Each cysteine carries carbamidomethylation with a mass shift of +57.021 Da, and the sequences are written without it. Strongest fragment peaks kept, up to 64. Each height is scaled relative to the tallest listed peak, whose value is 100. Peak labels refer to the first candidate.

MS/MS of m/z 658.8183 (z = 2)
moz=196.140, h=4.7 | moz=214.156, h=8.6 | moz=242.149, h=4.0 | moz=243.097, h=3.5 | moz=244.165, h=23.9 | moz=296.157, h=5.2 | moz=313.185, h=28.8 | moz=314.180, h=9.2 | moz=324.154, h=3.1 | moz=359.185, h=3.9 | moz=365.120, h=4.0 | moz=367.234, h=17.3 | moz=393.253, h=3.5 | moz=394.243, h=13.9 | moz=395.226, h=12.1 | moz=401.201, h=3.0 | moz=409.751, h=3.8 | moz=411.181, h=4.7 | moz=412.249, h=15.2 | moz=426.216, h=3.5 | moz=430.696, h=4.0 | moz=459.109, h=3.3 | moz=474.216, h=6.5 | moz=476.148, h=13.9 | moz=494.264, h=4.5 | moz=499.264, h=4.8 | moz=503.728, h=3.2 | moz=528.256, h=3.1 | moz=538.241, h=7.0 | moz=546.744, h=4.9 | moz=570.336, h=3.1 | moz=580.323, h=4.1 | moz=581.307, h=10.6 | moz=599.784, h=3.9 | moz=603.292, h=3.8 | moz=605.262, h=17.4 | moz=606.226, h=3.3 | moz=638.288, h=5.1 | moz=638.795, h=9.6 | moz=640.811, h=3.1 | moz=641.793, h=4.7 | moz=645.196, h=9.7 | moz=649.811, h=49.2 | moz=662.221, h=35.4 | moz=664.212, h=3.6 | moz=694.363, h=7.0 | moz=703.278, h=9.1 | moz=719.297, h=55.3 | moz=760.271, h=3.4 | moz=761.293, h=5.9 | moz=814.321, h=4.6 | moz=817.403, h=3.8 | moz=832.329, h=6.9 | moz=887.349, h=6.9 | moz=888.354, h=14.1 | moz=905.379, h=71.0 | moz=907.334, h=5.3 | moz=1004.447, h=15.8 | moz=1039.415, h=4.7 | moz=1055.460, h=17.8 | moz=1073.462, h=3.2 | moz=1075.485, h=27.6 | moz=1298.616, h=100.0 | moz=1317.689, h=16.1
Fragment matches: 244.165 [y2 +PK] | 474.216 [y4 +DD] | 605.262 [y5 +M] | 719.297 [y6 +N] | 905.379 [y7 +W] | 1004.447 [y8 +V] | 1075.485 [y9 +A] | 538.241 [y9²⁺] | 242.149 [b2 +QI] | 313.185 [b3 +A] | 412.249 [b4 +V] | 1073.462 [b9] | 888.354 [y7-NH3] | 296.157 [b3-NH3] | 394.243 [b4-H2O] | 395.226 [b4-NH3] | 580.323 [b5-H2O] | 581.307 [b5-NH3] | 694.363 [b6-H2O] | 1055.460 [b9-H2O] | 214.156 [a2] | 649.811 [precursor-H2O²⁺]
Likeliest peptide: QIAVWNMDDPK 99%
PTMs: none
Elemental formula: C58H89N15O18S
Theoretical neutral mass: 1315.6231 Da
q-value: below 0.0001
Source protein: Saccharolysin (PRD1, P25375)
Protein positions: 421-431
Stretches of unproven order: Q1-I2, P10-K11

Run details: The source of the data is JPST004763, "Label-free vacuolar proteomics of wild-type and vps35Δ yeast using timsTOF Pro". Species sampled: Saccharomyces cerevisiae. Experimental condition: strain: BY4741; material: isolated vacuoles; genotype: vps35 deletion; time: stationary phase. Proteolytic enzyme: trypsin. Spectrometer: timsTOF Pro.